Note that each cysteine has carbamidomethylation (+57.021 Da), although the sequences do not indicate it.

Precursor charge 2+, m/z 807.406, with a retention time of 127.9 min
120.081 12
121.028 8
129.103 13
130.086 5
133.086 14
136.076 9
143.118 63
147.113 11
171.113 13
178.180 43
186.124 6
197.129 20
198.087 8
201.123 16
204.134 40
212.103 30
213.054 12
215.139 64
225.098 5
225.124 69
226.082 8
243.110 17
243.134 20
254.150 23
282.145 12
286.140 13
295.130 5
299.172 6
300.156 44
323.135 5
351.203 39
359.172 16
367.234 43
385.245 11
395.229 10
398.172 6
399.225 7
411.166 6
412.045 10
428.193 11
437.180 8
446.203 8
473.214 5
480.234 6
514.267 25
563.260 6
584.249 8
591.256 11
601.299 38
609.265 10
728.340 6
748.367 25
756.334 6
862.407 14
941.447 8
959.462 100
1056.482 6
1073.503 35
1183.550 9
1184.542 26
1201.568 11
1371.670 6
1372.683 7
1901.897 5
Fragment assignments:
y1 +K: 147.113
y2 +G: 204.134
y3 +F: 351.203
y4 +Y: 514.267
y5 +S: 601.299
y6 +F: 748.367
y7 +N: 862.407
y8 +P: 959.462
y8^2: 480.234
y9 +N: 1073.503
y10 +Q: 1201.568
y12 +GI: 1371.670
b2 +EL: 243.134
b3 +G: 300.156
y1-H2O: 129.103
y1-NH3: 130.086
y2-H2O: 186.124
y8-H2O: 941.447
y9-NH3: 1056.482
y10-H2O: 1183.550
y10-NH3: 1184.542
b2-H2O: 225.124
b3-H2O: 282.145
b4-H2O: 395.229
a2: 215.139
int LG-CO: 143.118
int LG: 171.113
int NP: 212.103
int QN: 243.110
int GIQ: 299.172
int PNF: 359.172
int FSY: 398.172
int PNFS: 446.203
int NPNF: 473.214
int PNFSY: 609.265
int PNFSYF: 756.334
immonium F: 120.081
immonium Y: 136.076
y12 M+1: 1372.683
Leading candidate: ELGIQNPNFSYFGK - 0.99
PTMs: none | Theoretical neutral mass: 1612.7886 Da | Matched intensity: 73%

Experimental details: Enzyme: trypsin. Spectra were recorded on Orbitrap Fusion Lumos using HCD fragmentation.